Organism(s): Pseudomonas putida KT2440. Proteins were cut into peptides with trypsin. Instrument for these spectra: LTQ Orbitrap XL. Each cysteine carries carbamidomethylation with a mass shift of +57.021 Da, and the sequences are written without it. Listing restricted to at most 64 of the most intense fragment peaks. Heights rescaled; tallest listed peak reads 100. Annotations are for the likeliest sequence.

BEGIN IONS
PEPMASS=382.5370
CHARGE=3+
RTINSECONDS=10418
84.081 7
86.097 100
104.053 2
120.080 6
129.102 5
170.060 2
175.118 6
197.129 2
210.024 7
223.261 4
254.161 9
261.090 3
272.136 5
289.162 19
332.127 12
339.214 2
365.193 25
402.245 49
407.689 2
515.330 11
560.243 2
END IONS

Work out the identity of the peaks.
y1 +R at 175.118 | y2 +N at 289.162 | y3 +L at 402.245 | y4 +L at 515.330 | b2 +ME at 261.090 | b3 +A at 332.127 | b5 +LD at 560.243 | y2-17 at 272.136 | L/I immonium at 86.097 | M immonium at 104.053

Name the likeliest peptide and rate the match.
#1 MEALDALLNR (prob. 0.99)

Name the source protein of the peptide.
Putative NAD(P)H nitroreductase (PP_4506, Q88EF9), residues 1 to 10.

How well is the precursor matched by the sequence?
Calculated m/z 382.5376 implies an error of -1.6 ppm.

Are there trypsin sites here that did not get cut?
No missed sites.

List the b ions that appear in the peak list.
b2, b3 and b5.